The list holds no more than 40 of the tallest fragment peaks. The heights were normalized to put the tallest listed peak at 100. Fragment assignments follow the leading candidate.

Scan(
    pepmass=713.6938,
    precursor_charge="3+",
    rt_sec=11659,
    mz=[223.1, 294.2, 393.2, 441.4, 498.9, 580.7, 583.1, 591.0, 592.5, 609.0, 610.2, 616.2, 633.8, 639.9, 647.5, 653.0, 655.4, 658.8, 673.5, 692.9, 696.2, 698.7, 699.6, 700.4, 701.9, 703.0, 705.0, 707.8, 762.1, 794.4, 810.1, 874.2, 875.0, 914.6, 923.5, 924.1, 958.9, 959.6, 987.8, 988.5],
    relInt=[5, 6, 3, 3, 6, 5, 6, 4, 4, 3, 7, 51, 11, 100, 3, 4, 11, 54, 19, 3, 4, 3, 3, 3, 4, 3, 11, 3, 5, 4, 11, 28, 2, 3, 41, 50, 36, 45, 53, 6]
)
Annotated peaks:
mz,ion
223.1,y2
294.2,y3
393.2,y4
441.4,b5²⁺
498.9,b6²⁺
609.0,b8²⁺
673.5,b9²⁺
794.4,y8
810.1,b12²⁺
874.2,b13²⁺
923.5,y9 or b14²⁺
958.9,b15²⁺
987.8,b16²⁺
Best hit: [+229.1629]-RPWLVDYGESGEQVAGF
Estimated probability: 99%
Elemental formula: C95[13C]4H144N23[15N]O29 | Calculated mass: 2138.0636 Da | Precursor error: -1.9 ppm | Share of listed intensity explained: 35% | Bond coverage: 9 of 16 | Source protein: Carboxypeptidase (Ctsa, A6JXC2) | Taxon: Rattus norvegicus | Measured neutral mass: 2138.060 Da | Cleavage: one end was not made by the enzyme | Order not fixed by the main ion series: R1-V5, Y7-G8, S10-E12

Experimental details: Organism: Rattus norvegicus. Sample details: strain: Han Wistar (RjHan:WI); time: 12 weeks on diet; diet: CDAA and CSAA animals mixed in one TMT plex. The enzyme used for digestion was trypsin. Fragmentation: CID; instrument: Orbitrap Fusion Lumos. Fragment tolerance: 0.5 m/z.